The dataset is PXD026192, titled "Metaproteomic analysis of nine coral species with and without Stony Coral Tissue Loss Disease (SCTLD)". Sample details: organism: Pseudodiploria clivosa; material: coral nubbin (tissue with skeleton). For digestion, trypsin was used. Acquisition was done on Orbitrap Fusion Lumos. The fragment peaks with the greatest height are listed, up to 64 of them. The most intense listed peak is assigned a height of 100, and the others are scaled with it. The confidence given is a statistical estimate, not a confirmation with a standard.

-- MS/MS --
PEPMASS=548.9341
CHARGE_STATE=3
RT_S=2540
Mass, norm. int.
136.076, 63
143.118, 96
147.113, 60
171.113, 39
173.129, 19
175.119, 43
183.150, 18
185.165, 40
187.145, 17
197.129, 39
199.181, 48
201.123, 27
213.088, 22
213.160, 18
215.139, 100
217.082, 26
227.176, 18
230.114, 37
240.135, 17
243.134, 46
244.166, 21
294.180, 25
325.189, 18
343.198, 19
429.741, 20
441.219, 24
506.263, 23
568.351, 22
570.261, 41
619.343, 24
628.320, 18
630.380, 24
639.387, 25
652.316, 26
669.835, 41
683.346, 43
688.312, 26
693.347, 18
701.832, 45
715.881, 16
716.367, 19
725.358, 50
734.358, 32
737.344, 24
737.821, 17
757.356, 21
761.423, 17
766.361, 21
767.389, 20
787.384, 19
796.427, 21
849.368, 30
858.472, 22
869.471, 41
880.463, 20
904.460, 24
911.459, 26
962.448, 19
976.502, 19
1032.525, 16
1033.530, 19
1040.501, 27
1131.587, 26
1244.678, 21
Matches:
  LEM(ox)SKEDLLEM(ox)FK, probability 99%
Molecular formula: C71H117N15O25S2 | Precursor mass error: +1.1 ppm | Matched intensity: 37% | Bonds covered: 11 of 12 | Measured neutral mass: 1643.780 Da | Stretches of unproven order: S4-K5
Peaks accounted for: 215.139 [a2]; 147.113 [y1]; 243.134 [b2]; 701.832 [y11++]; 683.346 [y5]; 669.835 [y11-CH4SO++]; 570.261 [y4]; 734.358 [y12-CH4SO++]; 849.368 [b7]; 1040.501 [y8]; 911.459 [y7]; 294.180 [y2]; 441.219 [y3]; 619.343 [y5-CH4SO]; 506.263 [y4-CH4SO]; 766.361 [y12++]; 757.356 [y12-H2O++]; 796.427 [y6]; 976.502 [y8-CH4SO]; 962.448 [b8]; 628.320 [y10++]